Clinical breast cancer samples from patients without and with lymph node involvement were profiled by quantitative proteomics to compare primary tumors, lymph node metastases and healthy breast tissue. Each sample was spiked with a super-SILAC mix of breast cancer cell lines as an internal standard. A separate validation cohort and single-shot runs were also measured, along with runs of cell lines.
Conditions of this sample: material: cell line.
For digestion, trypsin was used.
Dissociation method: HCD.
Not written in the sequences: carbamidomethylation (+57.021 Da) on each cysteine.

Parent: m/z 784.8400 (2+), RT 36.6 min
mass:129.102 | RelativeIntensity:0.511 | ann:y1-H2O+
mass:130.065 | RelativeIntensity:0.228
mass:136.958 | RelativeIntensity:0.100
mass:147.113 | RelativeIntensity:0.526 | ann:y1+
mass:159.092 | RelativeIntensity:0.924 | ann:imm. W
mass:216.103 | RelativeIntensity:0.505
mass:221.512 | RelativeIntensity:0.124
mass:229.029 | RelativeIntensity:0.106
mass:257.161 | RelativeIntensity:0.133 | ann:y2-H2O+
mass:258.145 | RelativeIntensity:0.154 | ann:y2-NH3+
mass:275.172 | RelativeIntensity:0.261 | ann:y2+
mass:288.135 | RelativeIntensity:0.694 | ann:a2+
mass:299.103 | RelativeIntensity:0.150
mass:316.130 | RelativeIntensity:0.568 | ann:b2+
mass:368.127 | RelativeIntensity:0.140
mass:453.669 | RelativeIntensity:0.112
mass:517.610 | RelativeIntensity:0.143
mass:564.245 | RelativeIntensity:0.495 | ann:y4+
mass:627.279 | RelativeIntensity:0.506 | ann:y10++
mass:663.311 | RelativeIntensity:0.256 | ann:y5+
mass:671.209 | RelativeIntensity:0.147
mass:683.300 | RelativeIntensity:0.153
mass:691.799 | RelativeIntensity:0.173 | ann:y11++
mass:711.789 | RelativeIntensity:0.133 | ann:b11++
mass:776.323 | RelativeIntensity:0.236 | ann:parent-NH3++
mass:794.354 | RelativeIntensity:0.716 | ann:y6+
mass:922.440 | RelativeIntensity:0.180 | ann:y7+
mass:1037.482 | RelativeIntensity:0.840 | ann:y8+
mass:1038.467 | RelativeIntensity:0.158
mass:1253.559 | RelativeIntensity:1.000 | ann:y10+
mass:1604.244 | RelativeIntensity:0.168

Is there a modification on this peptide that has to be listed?
Yes: deamidation on N5.

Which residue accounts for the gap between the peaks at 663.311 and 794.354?
Observed 131.043, residue mass 131.040, matched to methionine (M).

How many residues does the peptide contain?
It contains 12 residues.

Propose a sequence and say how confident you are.
WESEN(+0.98)KMVCEQK
Estimated confidence: near certain
Lower-ranked matches: none close

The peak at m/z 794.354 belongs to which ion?
Ion y6+ is the peak at m/z 794.354: the last 6 residues (MVCEQK), charge 1+.

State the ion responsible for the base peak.
The peak at m/z 1253.559 is the ion y10+, which here means the last 10 residues (SENKMVCEQK), charge 1+.

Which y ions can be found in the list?
y1, y2, y4, y5, y6, y7, y8, y10 and y11.